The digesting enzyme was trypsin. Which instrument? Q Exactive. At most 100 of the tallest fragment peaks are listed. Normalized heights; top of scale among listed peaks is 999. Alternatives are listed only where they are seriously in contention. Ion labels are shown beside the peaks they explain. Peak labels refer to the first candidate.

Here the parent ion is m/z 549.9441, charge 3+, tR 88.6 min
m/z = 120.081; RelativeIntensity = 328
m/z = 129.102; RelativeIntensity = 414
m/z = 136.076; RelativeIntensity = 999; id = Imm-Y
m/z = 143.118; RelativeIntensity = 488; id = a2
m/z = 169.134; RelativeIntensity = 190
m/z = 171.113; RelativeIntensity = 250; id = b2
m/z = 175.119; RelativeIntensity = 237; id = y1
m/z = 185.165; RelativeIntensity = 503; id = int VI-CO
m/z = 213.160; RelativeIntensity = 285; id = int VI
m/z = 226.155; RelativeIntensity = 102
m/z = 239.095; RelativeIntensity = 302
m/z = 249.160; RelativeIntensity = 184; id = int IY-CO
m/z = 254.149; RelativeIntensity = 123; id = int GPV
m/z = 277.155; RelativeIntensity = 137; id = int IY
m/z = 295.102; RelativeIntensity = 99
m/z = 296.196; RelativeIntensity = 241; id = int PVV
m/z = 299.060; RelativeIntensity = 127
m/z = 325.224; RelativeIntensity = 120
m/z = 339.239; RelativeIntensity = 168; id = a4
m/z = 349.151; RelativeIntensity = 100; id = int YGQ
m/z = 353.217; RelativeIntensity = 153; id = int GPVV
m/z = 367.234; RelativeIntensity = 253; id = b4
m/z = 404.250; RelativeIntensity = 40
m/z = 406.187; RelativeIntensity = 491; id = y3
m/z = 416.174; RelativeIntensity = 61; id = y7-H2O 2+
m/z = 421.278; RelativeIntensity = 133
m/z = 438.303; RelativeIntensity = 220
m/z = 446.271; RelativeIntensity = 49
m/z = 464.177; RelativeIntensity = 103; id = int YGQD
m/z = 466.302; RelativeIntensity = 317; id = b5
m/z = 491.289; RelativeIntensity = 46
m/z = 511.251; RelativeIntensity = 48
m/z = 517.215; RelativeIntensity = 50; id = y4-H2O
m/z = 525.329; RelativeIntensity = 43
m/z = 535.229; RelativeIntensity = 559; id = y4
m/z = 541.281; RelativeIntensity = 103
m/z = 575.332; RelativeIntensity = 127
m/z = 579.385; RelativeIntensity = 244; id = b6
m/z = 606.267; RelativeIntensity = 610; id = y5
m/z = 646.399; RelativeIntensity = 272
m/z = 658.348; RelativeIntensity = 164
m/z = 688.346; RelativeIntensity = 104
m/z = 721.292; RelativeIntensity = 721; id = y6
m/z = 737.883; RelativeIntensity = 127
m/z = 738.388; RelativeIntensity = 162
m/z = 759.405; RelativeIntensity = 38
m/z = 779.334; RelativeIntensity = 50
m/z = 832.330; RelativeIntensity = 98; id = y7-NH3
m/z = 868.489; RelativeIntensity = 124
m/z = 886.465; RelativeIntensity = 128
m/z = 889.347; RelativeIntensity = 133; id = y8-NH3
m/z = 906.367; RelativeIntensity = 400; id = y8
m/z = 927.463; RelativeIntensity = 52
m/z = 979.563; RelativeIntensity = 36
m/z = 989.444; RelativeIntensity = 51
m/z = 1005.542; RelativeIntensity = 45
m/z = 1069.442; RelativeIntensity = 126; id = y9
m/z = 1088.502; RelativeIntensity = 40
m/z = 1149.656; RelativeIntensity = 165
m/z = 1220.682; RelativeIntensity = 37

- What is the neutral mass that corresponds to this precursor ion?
  From (m/z − 1.00728) × 3 we get 1646.810 Da.

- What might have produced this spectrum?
  LGPVVIYGQDAEC(cam)AR
Conf.: confident

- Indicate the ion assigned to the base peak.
  m/z 136.076 = Imm-Y; the immonium ion of tyrosine.